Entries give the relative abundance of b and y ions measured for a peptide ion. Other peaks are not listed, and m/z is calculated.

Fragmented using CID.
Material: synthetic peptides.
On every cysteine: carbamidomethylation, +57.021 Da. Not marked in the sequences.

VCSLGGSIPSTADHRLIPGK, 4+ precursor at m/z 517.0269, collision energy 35
147.113 1 y(1)
204.134 1 y(2)
228.490 1 y(6) 3+
260.106 2 b(2)
264.181 1 y(5) 2+
274.177 1 y(7) 3+
301.187 1 y(3)
312.519 1 y(8) 3+
336.198 1 y(9) 3+
342.232 1 y(6) 2+
347.138 1 b(3)
369.880 1 y(10) 3+
398.891 1 y(11) 3+
410.761 10 y(7) 2+
414.271 1 y(4)
431.242 63 y(12) 3+
460.222 2 b(4)
468.275 1 y(8) 2+
468.937 2 y(13) 3+
503.793 2 y(9) 2+
527.355 1 y(5)
554.317 1 y(10) 2+
573.656 1 y(17) 3+
574.265 2 b(6)
588.974 1 b(17) 3+
597.833 3 y(11) 2+
602.667 10 y(18) 3+
621.324 1 b(18) 3+
640.332 1 b(19) 3+
646.359 100 y(12) 2+
661.297 16 b(7)
691.822 1 b(14) 2+
702.902 1 y(13) 2+
746.418 1 y(14) 2+
774.381 5 b(8)
803.439 3 y(16) 2+
820.515 1 y(7)
871.434 1 b(9)
935.542 1 y(8)
958.466 1 b(10)
1006.579 1 y(9)

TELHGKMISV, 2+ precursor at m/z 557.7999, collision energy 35
205.118 23 y(2)
231.098 20 b(2)
318.202 3 y(3)
344.182 8 b(3)
386.213 26 y(7) 2+
399.202 4 b(7) 2+
442.755 95 y(8) 2+
449.243 5 y(4)
455.744 33 b(8) 2+
481.241 35 b(4)
499.260 100 b(9) 2+
507.276 19 y(9) 2+
538.262 10 b(5)
577.338 5 y(5)
634.359 48 y(6)
666.357 8 b(6)
771.418 43 y(7)
797.397 8 b(7)
884.502 13 y(8)
910.482 54 b(8)
997.514 9 b(9)

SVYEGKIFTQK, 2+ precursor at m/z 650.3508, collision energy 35
187.108 1 b(2)
275.171 3 y(2)
350.171 7 b(3)
376.219 7 y(3)
389.211 1 b(7) 2+
411.248 5 y(7) 2+
462.745 1 b(8) 2+
475.769 3 y(8) 2+
479.214 5 b(4)
513.269 2 b(9) 2+
523.287 13 y(4)
536.235 2 b(5)
557.301 100 y(9) 2+
577.298 2 b(10) 2+
636.372 18 y(5)
664.330 2 b(6)
764.466 4 y(6)
777.414 10 b(7)
821.488 36 y(7)
924.483 7 b(8)
950.531 20 y(8)
1025.530 5 b(9)
1113.594 17 y(9)
1153.589 8 b(10)
1212.662 1 y(10)

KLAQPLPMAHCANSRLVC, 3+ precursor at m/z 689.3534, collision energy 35
221.145 1 b(4) 2+
242.186 3 b(2)
274.155 3 y(4) 2+
278.117 3 y(2)
313.223 4 b(3)
326.213 4 b(6) 2+
374.692 3 y(6) 2+
374.739 3 b(7) 2+
391.201 5 y(3)
410.211 3 y(7) 2+
440.260 4 b(8) 2+
441.282 5 b(4)
490.226 4 y(8) 2+
538.335 7 b(5)
544.308 24 b(10) 2+
547.302 7 y(4)
558.755 15 y(9) 2+
594.274 11 y(10) 2+
624.323 32 b(11) 2+
634.334 15 y(5)
651.419 33 b(6)
659.794 25 y(11) 2+
659.842 25 b(12) 2+
708.321 37 y(12) 2+
716.863 6 b(13) 2+
748.377 15 y(6)
748.472 15 b(7)
760.379 16 b(14) 2+
764.863 13 y(13) 2+
813.389 100 y(14) 2+
819.414 30 y(7)
838.430 11 b(15) 2+
879.512 13 b(8)
894.972 11 b(16) 2+
912.937 89 y(16) 2+
944.506 76 b(17) 2+
950.549 20 b(9)
969.479 85 y(17) 2+
979.445 29 y(8)
1087.608 8 b(10)
1116.504 7 y(9)
1187.541 3 y(10)
1247.639 1 b(11)
1318.581 1 y(11)
1318.676 1 b(12)
1415.634 6 y(12)
1432.719 1 b(13)
1519.751 1 b(14)
1528.718 1 y(13)
1625.771 1 y(14)
1753.829 1 y(15)

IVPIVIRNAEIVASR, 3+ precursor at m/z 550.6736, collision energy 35
167.098 1 y(3) 2+
175.119 1 y(1)
213.160 9 b(2)
216.632 1 y(4) 2+
262.151 1 y(2)
273.174 1 y(5) 2+
310.213 1 b(3)
333.188 4 y(3)
373.214 1 y(7) 2+
396.279 1 b(7) 2+
423.297 1 b(4)
430.235 1 y(8) 2+
432.257 6 y(4)
453.300 1 b(8) 2+
488.819 2 b(9) 2+
508.286 2 y(9) 2+
522.365 3 b(5)
545.341 2 y(5)
553.340 1 b(10) 2+
564.828 4 y(10) 2+
609.882 6 b(11) 2+
614.362 6 y(11) 2+
635.449 1 b(6)
659.416 5 b(12) 2+
670.904 3 y(12) 2+
674.383 2 y(6)
694.935 4 b(13) 2+
719.430 100 y(13) 2+
738.451 2 b(14) 2+
745.420 1 y(7)
768.965 1 y(14) 2+
791.550 1 b(7)
859.463 1 y(8)
905.593 1 b(8)
976.630 1 b(9)
1105.673 1 b(10)
1218.757 1 b(11)

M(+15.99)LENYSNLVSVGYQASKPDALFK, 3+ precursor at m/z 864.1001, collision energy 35
261.127 8 b(2)
294.181 1 y(2)
297.168 1 y(5) 2+
345.695 2 y(6) 2+
390.169 13 b(3)
407.265 3 y(3)
453.258 2 y(8) 2+
478.302 8 y(4)
504.212 12 b(4)
593.329 7 y(5)
634.338 8 y(11) 2+
662.848 19 y(12) 2+
667.276 18 b(5)
690.382 18 y(6)
712.383 10 y(13) 2+
755.899 33 y(14) 2+
805.433 28 y(15) 2+
818.477 18 y(7)
868.351 1 b(7)
905.509 9 y(8)
918.996 10 y(17) 2+
962.512 84 y(18) 2+
976.546 9 y(9)
981.435 7 b(8)
999.485 6 b(18) 2+
1044.044 47 y(19) 2+
1056.999 7 b(19) 2+
1080.503 6 b(9)
1092.518 16 b(20) 2+
1101.066 89 y(20) 2+
1104.605 4 y(10)
1149.060 4 b(21) 2+
1165.587 100 y(21) 2+
1167.535 10 b(10)
1222.129 18 y(22) 2+
1222.594 18 b(22) 2+
1266.604 2 b(11)
1267.668 6 y(11)
1323.625 2 b(12)
1324.690 6 y(12)
1423.758 1 y(13)
1486.688 1 b(13)
1510.790 1 y(14)
1614.747 1 b(14)
1836.985 1 y(17)

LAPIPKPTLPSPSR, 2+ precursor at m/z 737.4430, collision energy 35
262.151 1 y(2)
282.181 7 b(3)
359.204 1 y(3)
359.237 1 b(7) 2+
379.214 1 y(7) 2+
395.265 5 b(4)
427.740 5 y(8) 2+
446.236 1 y(4)
466.302 1 b(9) 2+
491.788 2 y(9) 2+
492.318 2 b(5)
540.314 51 y(10) 2+
543.289 14 y(5)
558.345 1 b(11) 2+
596.856 1 y(11) 2+
620.413 1 b(6)
645.382 100 y(12) 2+
650.387 1 b(13) 2+
656.373 2 y(6)
680.901 13 y(13) 2+
717.466 1 b(7)
757.420 1 y(7)
818.513 1 b(8)
854.473 62 y(8)
931.598 3 b(9)
982.568 4 y(9)
1028.650 1 b(10)
1079.621 91 y(10)
1115.682 1 b(11)
1192.705 2 y(11)
1212.735 1 b(12)
1289.758 3 y(12)
1299.767 1 b(13)
1360.795 1 y(13)

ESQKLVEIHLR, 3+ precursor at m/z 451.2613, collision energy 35
175.119 10 y(1)
213.135 23 y(3) 2+
217.082 2 b(2)
237.121 1 b(4) 2+
269.677 100 y(4) 2+
288.203 22 y(2)
293.663 1 b(5) 2+
334.198 30 y(5) 2+
343.198 4 b(6) 2+
345.140 2 b(3)
383.732 20 y(6) 2+
407.719 5 b(7) 2+
425.262 56 y(3)
440.274 35 y(7) 2+
464.261 1 b(8) 2+
473.235 1 b(4)
504.322 11 y(8) 2+
532.790 9 b(9) 2+
538.346 27 y(4)
568.351 35 y(9) 2+
586.320 11 b(5)
589.332 4 b(10) 2+
611.867 8 y(10) 2+
667.389 45 y(5)
685.388 6 b(6)
766.457 2 y(6)
814.430 16 b(7)
879.541 1 y(7)
927.515 2 b(8)

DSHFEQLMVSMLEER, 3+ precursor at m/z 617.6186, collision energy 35
175.119 3 y(1)
203.066 1 b(2)
217.106 2 y(3) 2+
244.100 3 b(4) 2+
273.648 2 y(4) 2+
304.162 14 y(2)
308.622 1 b(5) 2+
339.168 5 y(5) 2+
340.125 4 b(3)
372.651 4 b(6) 2+
382.684 8 y(6) 2+
429.193 17 b(7) 2+
432.218 20 y(7) 2+
433.204 71 y(3)
487.194 16 b(4)
494.713 68 b(8) 2+
497.738 10 y(8) 2+
544.247 73 b(9) 2+
546.288 100 y(4)
554.280 43 y(9) 2+
587.763 49 b(10) 2+
618.310 1 y(10) 2+
653.284 39 b(11) 2+
677.329 46 y(5)
682.831 5 y(11) 2+
709.826 98 b(12) 2+
744.295 42 b(6)
756.365 6 y(12) 2+
764.361 90 y(6)
774.347 39 b(13) 2+
824.895 4 y(13) 2+
838.868 15 b(14) 2+
857.379 25 b(7)
863.429 41 y(7)
868.411 3 y(14) 2+
988.419 29 b(8)
994.470 8 y(8)
1087.488 8 b(9)
1107.554 1 y(9)
1174.520 4 b(10)
1235.612 1 y(10)
1305.560 1 b(11)
1418.644 1 b(12)

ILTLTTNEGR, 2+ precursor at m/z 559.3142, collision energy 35
175.119 1 y(1)
227.175 24 b(2)
232.140 5 y(2)
288.640 1 y(5) 2+
328.223 17 b(3)
339.164 1 y(6) 2+
361.183 5 y(3)
441.307 10 b(4)
446.230 25 y(8) 2+
475.226 15 y(4)
502.772 5 y(9) 2+
542.355 17 b(5)
576.274 34 y(5)
643.403 4 b(6)
677.321 67 y(6)
757.445 2 b(7)
790.405 25 y(7)
886.488 3 b(8)
891.453 100 y(8)
943.509 1 b(9)
1004.537 2 y(9)

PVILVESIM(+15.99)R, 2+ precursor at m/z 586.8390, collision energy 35
175.119 2 y(1)
197.128 25 b(2)
310.213 41 b(3)
322.154 7 y(2)
326.160 1 y(5) 2+
375.694 1 y(6) 2+
423.297 43 b(4)
435.238 10 y(3)
488.778 6 y(8) 2+
522.270 81 y(4)
522.365 81 b(5)
538.313 1 y(9) 2+
651.313 100 y(5)
651.408 100 b(6)
738.440 9 b(7)
750.381 85 y(6)
851.524 1 b(8)
863.466 68 y(7)
976.550 79 y(8)
998.559 6 b(9)
1075.618 3 y(9)

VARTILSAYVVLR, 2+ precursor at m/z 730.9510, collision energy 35
288.203 17 y(2)
327.214 29 b(3)
371.235 8 b(7) 2+
387.271 100 y(3)
404.240 8 y(7) 2+
406.753 10 b(8) 2+
428.262 22 b(4)
486.340 35 y(4)
488.285 23 b(9) 2+
517.324 12 y(9) 2+
537.819 17 b(10) 2+
541.346 12 b(5)
567.848 12 y(10) 2+
587.353 20 b(11) 2+
645.898 35 y(11) 2+
649.403 42 y(5)
654.430 31 b(6)
681.417 72 y(12) 2+
720.440 47 y(6)
741.462 6 b(7)
807.472 87 y(7)
812.499 29 b(8)
920.556 77 y(8)
975.562 34 b(9)
1033.641 38 y(9)
1074.631 51 b(10)
1134.688 76 y(10)
1173.699 40 b(11)
1286.783 56 b(12)
1290.789 1 y(11)

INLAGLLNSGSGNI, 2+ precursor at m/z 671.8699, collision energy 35
228.134 2 b(2)
246.145 1 y(2)
303.166 1 y(3)
341.218 4 b(3)
390.198 1 y(4)
412.255 7 b(4)
447.220 2 y(5)
469.277 5 b(5)
534.252 11 y(6)
582.361 71 b(6)
648.295 31 y(7)
695.445 16 b(7)
761.379 100 y(8)
809.488 8 b(8)
874.463 3 y(9)
896.520 3 b(9)
931.484 14 y(10)
953.541 1 b(10)
1002.521 6 y(11)
1040.573 2 b(11)
1097.595 2 b(12)
1115.605 1 y(12)
1211.638 2 b(13)
1229.648 1 y(13)

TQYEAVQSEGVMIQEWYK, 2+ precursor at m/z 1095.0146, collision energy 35
310.176 2 y(2)
393.177 3 b(3)
496.255 15 y(3)
522.219 7 b(4)
577.289 2 y(9) 2+
593.257 16 b(5)
625.298 18 y(4)
641.810 1 y(10) 2+
685.326 2 y(11) 2+
692.325 28 b(6)
749.356 2 y(12) 2+
753.357 59 y(5)
798.890 1 y(13) 2+
820.384 14 b(7)
834.409 4 y(14) 2+
866.441 40 y(6)
898.930 1 y(15) 2+
907.416 15 b(8)
997.481 100 y(7)
1036.458 20 b(9)
1044.491 1 y(17) 2+
1096.550 1 y(8)
1153.571 75 y(9)
1192.548 40 b(11)
1282.614 30 y(10)
1323.589 21 b(12)
1369.646 68 y(11)
1436.673 35 b(13)
1497.704 58 y(12)
1564.731 9 b(14)
1596.773 17 y(13)
1667.810 16 y(14)
1693.774 11 b(15)
1796.852 6 y(15)
1879.853 8 b(16)
1959.916 2 y(16)